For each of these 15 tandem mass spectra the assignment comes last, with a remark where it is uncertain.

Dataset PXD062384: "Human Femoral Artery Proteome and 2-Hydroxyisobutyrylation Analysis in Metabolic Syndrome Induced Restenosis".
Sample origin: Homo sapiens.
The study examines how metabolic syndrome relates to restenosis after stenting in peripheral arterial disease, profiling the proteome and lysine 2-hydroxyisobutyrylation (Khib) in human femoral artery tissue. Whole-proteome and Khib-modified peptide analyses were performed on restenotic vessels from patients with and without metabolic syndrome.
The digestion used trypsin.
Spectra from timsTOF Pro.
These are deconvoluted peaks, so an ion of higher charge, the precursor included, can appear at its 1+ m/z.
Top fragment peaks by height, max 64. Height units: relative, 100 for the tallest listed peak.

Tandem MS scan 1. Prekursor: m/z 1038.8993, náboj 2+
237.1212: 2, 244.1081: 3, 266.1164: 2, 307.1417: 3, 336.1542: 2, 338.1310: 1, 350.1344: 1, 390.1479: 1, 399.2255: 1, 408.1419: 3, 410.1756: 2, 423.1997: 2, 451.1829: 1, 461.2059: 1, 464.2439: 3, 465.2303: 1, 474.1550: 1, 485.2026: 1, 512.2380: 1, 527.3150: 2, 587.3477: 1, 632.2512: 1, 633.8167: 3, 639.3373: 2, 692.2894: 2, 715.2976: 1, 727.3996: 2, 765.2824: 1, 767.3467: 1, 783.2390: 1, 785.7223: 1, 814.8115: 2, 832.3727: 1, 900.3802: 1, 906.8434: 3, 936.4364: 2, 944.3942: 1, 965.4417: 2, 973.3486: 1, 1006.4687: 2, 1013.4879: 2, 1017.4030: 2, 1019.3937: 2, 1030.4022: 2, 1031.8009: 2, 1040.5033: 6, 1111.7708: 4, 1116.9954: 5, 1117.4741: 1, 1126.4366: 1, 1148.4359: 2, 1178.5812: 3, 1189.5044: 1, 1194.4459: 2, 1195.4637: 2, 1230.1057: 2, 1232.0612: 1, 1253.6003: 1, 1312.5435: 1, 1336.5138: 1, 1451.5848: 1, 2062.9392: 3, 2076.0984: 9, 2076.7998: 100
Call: TYADYESVNEC(+57.02)MEGVC(+57.02)K + a sodium ion in place of a proton (+21.982 Da) (site open)
Estimated confidence: possible, 40%
Runners-up: another sequence or form (possible, 60%)
Matched peaks: 237.1212 (a2); 307.1417 (y2); 336.1542 (b3); 451.1829 (b4); 765.2824 (b6); 906.8434 (y15^2); 1030.4022 (parent-NH3^2); 1126.4366 (y9); 1194.4459 (b10); 1312.5435 (y11); 2076.7998 (parent)

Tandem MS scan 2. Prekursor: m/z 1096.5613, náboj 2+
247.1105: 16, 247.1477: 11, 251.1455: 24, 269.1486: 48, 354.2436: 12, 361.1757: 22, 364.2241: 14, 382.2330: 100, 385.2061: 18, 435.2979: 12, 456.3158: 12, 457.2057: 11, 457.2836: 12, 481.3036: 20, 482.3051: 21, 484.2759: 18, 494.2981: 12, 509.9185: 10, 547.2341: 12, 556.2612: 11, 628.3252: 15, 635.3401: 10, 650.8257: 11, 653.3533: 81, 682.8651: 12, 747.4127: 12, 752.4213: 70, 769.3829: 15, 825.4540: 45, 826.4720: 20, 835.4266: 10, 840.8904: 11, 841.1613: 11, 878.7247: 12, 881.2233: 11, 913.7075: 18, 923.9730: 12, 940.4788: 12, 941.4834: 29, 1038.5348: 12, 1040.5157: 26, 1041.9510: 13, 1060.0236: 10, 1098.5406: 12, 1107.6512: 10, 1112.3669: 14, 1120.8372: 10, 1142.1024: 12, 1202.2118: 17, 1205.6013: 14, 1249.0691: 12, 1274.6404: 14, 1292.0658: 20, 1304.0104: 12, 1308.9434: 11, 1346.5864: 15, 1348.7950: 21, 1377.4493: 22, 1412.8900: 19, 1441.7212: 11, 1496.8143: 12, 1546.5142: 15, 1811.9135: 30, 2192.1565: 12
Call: (+26.02)-EILVGDVGQTVDDPYATFVK
Estimated confidence: probable, 90%
Modified residues: an acetaldehyde adduct on the N-terminus; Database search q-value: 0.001; Protein match: Cofilin-1 (CFL1, P23528)
Matched peaks: 269.1486 (b2); 354.2436 (a3); 364.2241 (b3-H2O); 382.2330 (b3); 385.2061 (internal LVGD); 481.3036 (b4); 494.2981 (y4); 635.3401 (b6-H2O); 653.3533 (b6); 752.4213 (b7); 825.4540 (y7); 940.4788 (y8)

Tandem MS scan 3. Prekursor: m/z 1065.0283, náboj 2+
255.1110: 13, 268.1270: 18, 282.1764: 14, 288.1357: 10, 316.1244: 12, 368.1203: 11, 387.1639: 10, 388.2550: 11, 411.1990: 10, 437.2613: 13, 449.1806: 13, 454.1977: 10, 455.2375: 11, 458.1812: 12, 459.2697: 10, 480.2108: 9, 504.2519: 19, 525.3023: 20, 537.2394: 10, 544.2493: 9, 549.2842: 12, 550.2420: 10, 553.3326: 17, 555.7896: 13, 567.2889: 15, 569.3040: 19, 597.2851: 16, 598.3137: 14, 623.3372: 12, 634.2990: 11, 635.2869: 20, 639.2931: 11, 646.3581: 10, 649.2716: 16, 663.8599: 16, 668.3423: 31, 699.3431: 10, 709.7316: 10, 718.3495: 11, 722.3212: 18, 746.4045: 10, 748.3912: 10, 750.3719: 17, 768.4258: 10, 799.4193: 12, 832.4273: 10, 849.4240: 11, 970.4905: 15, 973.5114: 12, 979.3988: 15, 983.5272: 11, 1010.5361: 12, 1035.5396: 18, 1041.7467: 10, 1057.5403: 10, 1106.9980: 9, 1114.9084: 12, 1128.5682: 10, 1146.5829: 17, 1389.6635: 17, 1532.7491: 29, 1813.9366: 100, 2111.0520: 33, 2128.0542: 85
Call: no confident match

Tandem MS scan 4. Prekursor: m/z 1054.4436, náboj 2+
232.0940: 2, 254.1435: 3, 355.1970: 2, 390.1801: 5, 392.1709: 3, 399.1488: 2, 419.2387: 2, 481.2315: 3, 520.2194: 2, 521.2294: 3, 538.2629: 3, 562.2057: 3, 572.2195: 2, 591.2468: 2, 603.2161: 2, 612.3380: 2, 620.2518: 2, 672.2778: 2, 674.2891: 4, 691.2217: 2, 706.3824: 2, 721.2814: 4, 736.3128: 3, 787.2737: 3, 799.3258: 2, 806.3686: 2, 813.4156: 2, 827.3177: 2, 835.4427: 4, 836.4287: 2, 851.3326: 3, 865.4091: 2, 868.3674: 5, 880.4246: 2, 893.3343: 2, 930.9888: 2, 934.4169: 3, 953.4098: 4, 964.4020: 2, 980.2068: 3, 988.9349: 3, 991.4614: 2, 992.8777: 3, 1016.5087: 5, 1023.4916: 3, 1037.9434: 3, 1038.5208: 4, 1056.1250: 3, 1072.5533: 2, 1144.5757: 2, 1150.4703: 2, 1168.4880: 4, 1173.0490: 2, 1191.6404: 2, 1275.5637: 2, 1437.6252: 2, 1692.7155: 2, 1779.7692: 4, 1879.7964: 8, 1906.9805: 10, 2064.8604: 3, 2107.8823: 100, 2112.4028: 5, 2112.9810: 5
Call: MPYQC(+57.02)FIN(+0.98)GQFTDADDGK
Estimated confidence: likely, 75%
Runners-up: MPYQC(+57.02)FINGQ(+0.98)FTDADDGK (unlikely, 5%); another sequence or form (unlikely, 20%)
Localization is not certain.
Matched peaks, taking the likeliest candidate: 392.1709 (b3); 520.2194 (b4); 603.2161 (y6-NH3); 620.2518 (y6); 799.3258 (a6); 827.3177 (b6); 851.3326 (y8-NH3); 868.3674 (y8); 988.9349 (y17^2); 1150.4703 (y11-H2O); 1168.4880 (y11); 1879.7964 (y16); 2107.8823 (parent)

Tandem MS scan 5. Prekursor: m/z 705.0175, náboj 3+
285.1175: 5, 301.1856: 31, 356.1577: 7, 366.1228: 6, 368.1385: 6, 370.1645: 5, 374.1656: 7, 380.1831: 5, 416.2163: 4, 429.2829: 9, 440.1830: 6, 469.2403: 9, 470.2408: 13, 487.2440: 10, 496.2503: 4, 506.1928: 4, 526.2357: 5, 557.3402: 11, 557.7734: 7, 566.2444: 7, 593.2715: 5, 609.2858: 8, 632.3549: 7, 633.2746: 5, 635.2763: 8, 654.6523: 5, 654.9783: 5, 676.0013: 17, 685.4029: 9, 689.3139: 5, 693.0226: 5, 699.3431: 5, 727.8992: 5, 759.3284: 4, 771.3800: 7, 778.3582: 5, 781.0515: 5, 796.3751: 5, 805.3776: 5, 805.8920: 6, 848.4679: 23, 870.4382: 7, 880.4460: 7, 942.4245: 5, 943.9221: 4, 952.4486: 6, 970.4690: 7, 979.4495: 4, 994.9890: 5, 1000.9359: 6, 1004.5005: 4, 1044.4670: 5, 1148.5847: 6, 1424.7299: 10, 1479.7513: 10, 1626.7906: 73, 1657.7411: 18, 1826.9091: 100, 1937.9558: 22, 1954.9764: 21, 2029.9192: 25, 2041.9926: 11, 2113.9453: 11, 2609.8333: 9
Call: ASQSIS(+27.99)SYLNWYQQKPGK
Estimated confidence: possible, 45%
Runners-up: ASQSISS(+27.99)YLNWYQQKPGK (possible, 45%)
Localization is not certain.
Protein match: Immunoglobulin kappa variable 1-39 (IGKV1-39, P01597)
Matched peaks, taking the likeliest candidate: 301.1856 (y3); 356.1577 (b4-H2O); 374.1656 (b4); 416.2163 (y7-NH3^2); 429.2829 (y4); 469.2403 (b5-H2O); 487.2440 (b5); 557.3402 (y5); 685.4029 (y6); 689.3139 (b7); 699.3431 (parent-NH3^3); 805.3776 (y13-NH3^2); 848.4679 (y7); 870.4382 (y14^2); 1148.5847 (y9); 1424.7299 (y11); 1626.7906 (y13); 1826.9091 (y15); 1937.9558 (y16-NH3); 1954.9764 (y16); 2041.9926 (y17)

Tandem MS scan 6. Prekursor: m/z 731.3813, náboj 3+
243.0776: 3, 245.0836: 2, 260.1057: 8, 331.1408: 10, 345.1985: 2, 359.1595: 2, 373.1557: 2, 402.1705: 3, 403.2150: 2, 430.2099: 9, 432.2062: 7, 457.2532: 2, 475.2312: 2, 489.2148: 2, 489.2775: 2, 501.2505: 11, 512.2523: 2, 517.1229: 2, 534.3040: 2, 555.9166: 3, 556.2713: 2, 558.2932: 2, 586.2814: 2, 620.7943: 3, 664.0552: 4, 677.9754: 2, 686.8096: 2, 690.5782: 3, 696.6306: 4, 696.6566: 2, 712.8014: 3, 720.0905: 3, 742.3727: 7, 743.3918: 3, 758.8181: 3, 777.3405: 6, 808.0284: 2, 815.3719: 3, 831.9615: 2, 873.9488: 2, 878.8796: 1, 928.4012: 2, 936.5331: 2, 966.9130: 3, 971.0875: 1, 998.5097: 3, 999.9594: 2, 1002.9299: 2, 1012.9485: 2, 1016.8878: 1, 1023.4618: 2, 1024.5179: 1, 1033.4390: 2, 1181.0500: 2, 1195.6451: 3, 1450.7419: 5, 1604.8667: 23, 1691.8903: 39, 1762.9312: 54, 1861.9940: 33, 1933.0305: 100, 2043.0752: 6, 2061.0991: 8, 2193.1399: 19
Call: MQAVASPVRPASPSAPLQDNR
Estimated confidence: likely, 70%
Runners-up: another sequence or form (unlikely, 30%)
Matched peaks: 243.0776 (b2-NH3); 260.1057 (b2); 331.1408 (b3); 430.2099 (b4); 501.2505 (b5); 742.3727 (y6); 1195.6451 (b12); 1450.7419 (b15); 1604.8667 (y15); 1691.8903 (y16); 1762.9312 (y17); 1861.9940 (y18); 1933.0305 (y19); 2043.0752 (y20-H2O); 2061.0991 (y20)

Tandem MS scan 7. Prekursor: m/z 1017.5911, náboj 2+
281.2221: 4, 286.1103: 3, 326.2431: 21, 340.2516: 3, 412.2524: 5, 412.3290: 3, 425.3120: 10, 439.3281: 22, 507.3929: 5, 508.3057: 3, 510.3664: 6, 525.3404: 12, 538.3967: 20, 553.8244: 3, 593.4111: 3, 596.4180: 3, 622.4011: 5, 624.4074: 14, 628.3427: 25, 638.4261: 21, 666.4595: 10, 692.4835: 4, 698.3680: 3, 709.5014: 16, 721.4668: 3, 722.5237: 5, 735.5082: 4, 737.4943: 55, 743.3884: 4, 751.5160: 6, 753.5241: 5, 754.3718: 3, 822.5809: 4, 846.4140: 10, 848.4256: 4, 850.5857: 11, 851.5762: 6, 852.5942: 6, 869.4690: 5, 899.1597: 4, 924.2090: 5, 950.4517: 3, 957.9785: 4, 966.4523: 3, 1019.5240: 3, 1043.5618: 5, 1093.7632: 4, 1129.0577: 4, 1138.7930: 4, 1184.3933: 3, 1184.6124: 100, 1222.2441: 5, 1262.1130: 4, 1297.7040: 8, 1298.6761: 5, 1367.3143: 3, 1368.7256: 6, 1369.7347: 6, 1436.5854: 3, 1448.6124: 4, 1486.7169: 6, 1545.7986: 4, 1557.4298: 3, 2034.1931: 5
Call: VLLLVQALPQISMPQEVR
Estimated confidence: probable, 90%
Modified residues: none; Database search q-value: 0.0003; Protein match: Basement membrane-specific heparan sulfate proteoglycan core protein (HSPG2, P98160)
Matched peaks: 326.2431 (b3); 439.3281 (b4); 538.3967 (b5); 628.3427 (y5); 666.4595 (b6); 709.5014 (a7); 737.4943 (b7); 822.5809 (a8); 846.4140 (y7); 850.5857 (b8); 1184.6124 (y10); 1297.7040 (y11); 1368.7256 (y12); 1369.7347 (y12 M+1); 2034.1931 (parent)

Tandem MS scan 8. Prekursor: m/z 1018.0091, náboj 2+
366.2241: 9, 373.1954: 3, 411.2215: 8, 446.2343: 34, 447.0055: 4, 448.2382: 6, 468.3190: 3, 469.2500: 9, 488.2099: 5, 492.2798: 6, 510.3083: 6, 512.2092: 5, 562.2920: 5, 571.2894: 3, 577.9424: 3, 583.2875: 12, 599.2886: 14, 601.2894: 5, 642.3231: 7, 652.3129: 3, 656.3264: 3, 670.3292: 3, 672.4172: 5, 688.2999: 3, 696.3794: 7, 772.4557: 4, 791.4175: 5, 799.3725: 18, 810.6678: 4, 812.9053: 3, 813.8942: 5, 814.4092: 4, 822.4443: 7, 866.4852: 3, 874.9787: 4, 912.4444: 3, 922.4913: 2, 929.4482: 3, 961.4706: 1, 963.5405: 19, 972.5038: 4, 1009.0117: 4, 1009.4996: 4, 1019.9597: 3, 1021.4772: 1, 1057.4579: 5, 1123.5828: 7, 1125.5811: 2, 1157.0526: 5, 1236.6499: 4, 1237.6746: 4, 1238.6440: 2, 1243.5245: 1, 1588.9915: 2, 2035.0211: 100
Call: (+26.02)-LGDVGMAELC(+57.02)PGLLHPSSR
Estimated confidence: likely, 75%
Runners-up: another sequence or form (unlikely, 25%)
Matched peaks: 411.2215 (b4); 446.2343 (y4); 562.2920 (y10^2); 571.2894 (a6); 583.2875 (y5); 599.2886 (b6); 652.3129 (b7-H2O); 670.3292 (b7); 696.3794 (y6); 799.3725 (b8); 812.9053 (y15^2); 866.4852 (y8); 912.4444 (b9); 963.5405 (y9); 1009.0117 (parent-H2O^2); 1009.4996 (parent-NH3^2); 1123.5828 (y10); 1236.6499 (y11); 2035.0211 (parent)

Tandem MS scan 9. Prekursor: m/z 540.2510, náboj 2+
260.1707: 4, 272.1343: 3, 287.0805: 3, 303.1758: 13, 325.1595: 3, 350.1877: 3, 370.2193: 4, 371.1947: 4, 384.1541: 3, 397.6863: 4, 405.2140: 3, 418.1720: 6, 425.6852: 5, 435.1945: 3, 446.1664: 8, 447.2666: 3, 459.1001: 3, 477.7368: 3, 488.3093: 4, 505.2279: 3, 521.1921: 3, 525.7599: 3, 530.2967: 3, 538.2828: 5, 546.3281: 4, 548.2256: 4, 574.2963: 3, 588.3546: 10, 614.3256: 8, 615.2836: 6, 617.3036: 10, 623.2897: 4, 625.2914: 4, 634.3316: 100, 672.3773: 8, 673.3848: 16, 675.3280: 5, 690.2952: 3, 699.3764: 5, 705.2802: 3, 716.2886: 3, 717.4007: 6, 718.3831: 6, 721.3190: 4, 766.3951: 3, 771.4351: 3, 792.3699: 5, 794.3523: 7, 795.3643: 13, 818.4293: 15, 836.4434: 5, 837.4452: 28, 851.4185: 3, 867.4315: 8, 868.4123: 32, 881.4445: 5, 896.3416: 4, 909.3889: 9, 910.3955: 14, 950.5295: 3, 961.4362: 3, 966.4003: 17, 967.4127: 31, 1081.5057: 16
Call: IGN(+0.98)C(+57.02)PFSQR
Estimated confidence: confident, 99%
Modified residues: deamidation on N3 and carbamidomethylation on C4; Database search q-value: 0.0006
Matched peaks: 303.1758 (y2); 397.6863 (y6^2); 418.1720 (a4); 446.1664 (b4); 617.3036 (y5-NH3); 634.3316 (y5); 690.2952 (b6); 794.3523 (y6); 909.3889 (y7); 966.4003 (y8)

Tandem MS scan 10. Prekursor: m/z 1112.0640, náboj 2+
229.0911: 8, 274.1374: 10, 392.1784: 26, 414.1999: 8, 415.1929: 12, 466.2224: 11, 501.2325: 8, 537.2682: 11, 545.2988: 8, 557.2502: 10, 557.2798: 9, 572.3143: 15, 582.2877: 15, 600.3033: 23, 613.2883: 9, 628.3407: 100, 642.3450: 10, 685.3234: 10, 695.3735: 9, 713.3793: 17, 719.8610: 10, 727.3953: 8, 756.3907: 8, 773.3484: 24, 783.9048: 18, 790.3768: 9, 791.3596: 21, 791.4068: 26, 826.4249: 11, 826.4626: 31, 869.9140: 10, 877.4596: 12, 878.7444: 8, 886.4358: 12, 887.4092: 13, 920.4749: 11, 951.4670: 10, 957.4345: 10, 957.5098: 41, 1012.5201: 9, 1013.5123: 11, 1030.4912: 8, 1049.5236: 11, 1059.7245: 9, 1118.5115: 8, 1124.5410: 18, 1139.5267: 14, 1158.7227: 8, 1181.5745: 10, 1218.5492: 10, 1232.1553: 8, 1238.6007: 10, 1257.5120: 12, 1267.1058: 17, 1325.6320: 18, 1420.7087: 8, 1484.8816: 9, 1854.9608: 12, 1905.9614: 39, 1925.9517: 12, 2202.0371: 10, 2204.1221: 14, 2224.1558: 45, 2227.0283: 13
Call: AVDQSVLLMKPDAELSASSVY
Estimated confidence: probable, 90%
Modified residues: none; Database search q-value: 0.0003; Protein match: Alpha-2-macroglobulin (A2M, P01023)
Matched peaks: 414.1999 (b4); 501.2325 (b5); 582.2877 (b6-H2O); 600.3033 (b6); 613.2883 (y6); 695.3735 (b7-H2O); 713.3793 (b7); 826.4626 (b8); 957.5098 (b9); 1012.5201 (b20-H2O^2); 1925.9517 (b19-NH3)

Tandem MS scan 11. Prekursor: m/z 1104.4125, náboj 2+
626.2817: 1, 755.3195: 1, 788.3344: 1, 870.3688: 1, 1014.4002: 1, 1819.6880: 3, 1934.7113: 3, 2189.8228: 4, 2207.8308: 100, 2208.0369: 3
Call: LC(+57.02)N(+0.98)GVQDC(+57.02)MDGSDEGPHC(+57.02)R
Estimated confidence: probable, 85%
Runners-up: another sequence or form (unlikely, 15%)
Modified residues: carbamidomethylation on C2, deamidation on N3, carbamidomethylation on C8 and carbamidomethylation on C18; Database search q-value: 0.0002; Protein match: Prolow-density lipoprotein receptor-related protein 1 (LRP1, Q07954)
Matched peaks: 626.2817 (y5); 755.3195 (y6); 788.3344 (b7); 870.3688 (y7); 1014.4002 (y9); 1819.6880 (y16); 1934.7113 (y17); 2207.8308 (parent)

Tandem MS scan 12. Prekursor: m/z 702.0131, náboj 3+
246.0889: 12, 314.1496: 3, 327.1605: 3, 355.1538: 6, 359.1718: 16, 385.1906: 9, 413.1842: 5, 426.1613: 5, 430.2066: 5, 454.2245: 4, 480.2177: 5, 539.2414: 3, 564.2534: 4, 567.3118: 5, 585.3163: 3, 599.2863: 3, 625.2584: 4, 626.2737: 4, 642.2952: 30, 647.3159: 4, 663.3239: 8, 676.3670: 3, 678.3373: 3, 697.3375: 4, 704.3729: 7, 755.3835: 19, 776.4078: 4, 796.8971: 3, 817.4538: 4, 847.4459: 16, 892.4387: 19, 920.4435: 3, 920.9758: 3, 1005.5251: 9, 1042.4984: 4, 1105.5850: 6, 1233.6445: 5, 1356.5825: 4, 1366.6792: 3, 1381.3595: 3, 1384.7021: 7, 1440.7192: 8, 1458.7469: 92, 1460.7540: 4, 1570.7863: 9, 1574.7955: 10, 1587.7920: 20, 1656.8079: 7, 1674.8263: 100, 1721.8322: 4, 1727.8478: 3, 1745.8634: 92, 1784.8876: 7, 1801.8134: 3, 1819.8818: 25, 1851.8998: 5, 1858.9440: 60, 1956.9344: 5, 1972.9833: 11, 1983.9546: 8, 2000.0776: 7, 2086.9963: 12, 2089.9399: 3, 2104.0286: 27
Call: MNLASEPQEVLHIGSAHN(+0.98)R
Estimated confidence: probable, 90%
Modified residues: deamidation on N18; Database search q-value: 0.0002; Protein match: PDZ and LIM domain protein 1 (PDLIM1, O00151)
Matched peaks: 246.0889 (b2); 359.1718 (b3); 413.1842 (b4-NH3); 430.2066 (b4); 567.3118 (internal PQEVL); 642.2952 (y6); 704.3729 (internal PQEVLH); 755.3835 (y7); 892.4387 (y8); 920.9758 (y17-H2O^2); 1005.5251 (y9); 1233.6445 (y11); 1440.7192 (y13-H2O); 1458.7469 (y13); 1587.7920 (y14); 1656.8079 (y15-H2O); 1674.8263 (y15); 1727.8478 (y16-H2O); 1745.8634 (y16); 1858.9440 (y17); 1972.9833 (y18); 2104.0286 (parent)

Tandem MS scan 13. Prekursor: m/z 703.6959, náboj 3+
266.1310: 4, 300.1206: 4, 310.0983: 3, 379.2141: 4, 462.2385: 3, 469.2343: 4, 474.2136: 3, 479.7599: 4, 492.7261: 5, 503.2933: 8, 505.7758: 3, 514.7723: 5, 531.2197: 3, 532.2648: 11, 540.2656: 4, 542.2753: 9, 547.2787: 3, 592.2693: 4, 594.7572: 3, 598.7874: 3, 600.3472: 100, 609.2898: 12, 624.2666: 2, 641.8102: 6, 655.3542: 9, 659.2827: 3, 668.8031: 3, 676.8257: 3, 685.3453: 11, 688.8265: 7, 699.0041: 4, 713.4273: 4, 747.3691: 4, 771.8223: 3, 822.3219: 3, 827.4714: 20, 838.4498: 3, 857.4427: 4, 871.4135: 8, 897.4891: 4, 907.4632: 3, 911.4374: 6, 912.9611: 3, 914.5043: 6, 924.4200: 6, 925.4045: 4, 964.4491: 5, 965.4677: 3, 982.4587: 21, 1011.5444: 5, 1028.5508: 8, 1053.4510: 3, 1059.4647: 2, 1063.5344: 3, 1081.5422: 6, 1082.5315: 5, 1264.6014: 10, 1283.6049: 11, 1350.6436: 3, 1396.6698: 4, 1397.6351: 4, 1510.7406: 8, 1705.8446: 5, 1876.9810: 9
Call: HQLYID(-18.01)ETVNSNIPTNLR
Estimated confidence: possible, 40%
Runners-up: HQLYIDET(-18.01)VNSNIPTNLR (unlikely, 30%); HQLYIDE(-18.01)TVNSNIPTNLR (unlikely, 20%)
Localization is not certain.
Protein match: Fibrinogen beta chain (FGB, P02675)
Matched peaks, taking the likeliest candidate: 379.2141 (b3); 503.2933 (y4); 505.7758 (y9-H2O^2); 514.7723 (y9^2); 532.2648 (b9-H2O^2); 542.2753 (b4); 600.3472 (y5); 641.8102 (b11^2); 655.3542 (b5); 713.4273 (y6); 827.4714 (y7); 857.4427 (y15-NH3^2); 897.4891 (y8-NH3); 911.4374 (b16^2); 914.5043 (y8); 964.4491 (b8-H2O); 982.4587 (b8); 1028.5508 (y9); 1063.5344 (b9-H2O); 1081.5422 (b9); 1264.6014 (b11-H2O); 1396.6698 (b12)

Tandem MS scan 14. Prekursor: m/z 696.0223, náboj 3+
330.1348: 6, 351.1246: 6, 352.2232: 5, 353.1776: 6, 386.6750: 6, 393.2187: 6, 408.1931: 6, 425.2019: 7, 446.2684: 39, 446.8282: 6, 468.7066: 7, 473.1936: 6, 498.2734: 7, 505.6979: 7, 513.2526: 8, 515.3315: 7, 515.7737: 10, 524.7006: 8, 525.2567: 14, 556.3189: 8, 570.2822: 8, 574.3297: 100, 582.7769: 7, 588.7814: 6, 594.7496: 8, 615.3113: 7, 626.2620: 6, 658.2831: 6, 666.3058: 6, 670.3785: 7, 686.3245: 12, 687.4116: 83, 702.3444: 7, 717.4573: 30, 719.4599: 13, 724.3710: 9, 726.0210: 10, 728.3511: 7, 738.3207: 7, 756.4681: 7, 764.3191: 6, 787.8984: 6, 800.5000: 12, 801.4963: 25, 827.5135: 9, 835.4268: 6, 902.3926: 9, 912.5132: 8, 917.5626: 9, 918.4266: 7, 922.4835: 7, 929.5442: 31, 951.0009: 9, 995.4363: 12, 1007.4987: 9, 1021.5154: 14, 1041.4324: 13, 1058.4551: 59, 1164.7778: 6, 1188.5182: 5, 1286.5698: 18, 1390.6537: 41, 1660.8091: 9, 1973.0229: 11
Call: NAGALHYSDEVEIIQGLTR
Estimated confidence: probable, 90%
Modified residues: none; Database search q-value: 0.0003; Protein match: Collagen alpha-1(VI) chain (COL6A1, P12109)
Matched peaks: 446.2684 (y4); 556.3189 (y5-H2O); 574.3297 (y5); 670.3785 (y6-NH3); 687.4116 (y6); 800.5000 (y7); 912.5132 (y8-NH3); 922.4835 (y16^2); 929.5442 (y8); 951.0009 (y17^2); 1041.4324 (b10-NH3); 1058.4551 (b10); 1286.5698 (b12)

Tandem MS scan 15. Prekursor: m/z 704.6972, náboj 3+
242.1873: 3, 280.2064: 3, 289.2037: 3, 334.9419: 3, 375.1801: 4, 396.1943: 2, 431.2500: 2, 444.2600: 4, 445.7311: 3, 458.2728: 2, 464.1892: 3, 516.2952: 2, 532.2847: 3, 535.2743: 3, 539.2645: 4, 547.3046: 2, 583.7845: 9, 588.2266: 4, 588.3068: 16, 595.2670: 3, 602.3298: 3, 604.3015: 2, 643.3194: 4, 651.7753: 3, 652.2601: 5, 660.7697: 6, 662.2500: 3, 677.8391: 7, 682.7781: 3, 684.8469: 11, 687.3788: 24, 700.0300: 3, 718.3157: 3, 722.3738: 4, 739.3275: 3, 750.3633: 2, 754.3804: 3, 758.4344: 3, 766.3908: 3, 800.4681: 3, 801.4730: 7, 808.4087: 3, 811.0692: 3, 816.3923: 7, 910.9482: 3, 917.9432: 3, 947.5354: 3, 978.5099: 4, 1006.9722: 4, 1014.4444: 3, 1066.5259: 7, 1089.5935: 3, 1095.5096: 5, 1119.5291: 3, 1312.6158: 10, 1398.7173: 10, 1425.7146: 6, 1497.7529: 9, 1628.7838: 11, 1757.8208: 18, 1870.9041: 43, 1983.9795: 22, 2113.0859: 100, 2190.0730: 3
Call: KLLEMEEQAAFLVGSATPR with a sodium ion in place of a proton (+21.982 Da) (unlocalised)
Estimated confidence: probable, 90%
Protein match: Amine oxidase [copper-containing] 3 (AOC3, Q16853)
Matched peaks: 242.1873 (b2); 444.2600 (y4); 588.3068 (y6); 684.8469 (y13^2); 687.3788 (y7); 754.3804 (b13-NH3^2); 800.4681 (y8); 947.5354 (y9); 1089.5935 (y11); 1312.6158 (b11); 1425.7146 (b12); 1497.7529 (y14); 1628.7838 (y15); 1757.8208 (y16); 1870.9041 (y17); 1983.9795 (y18)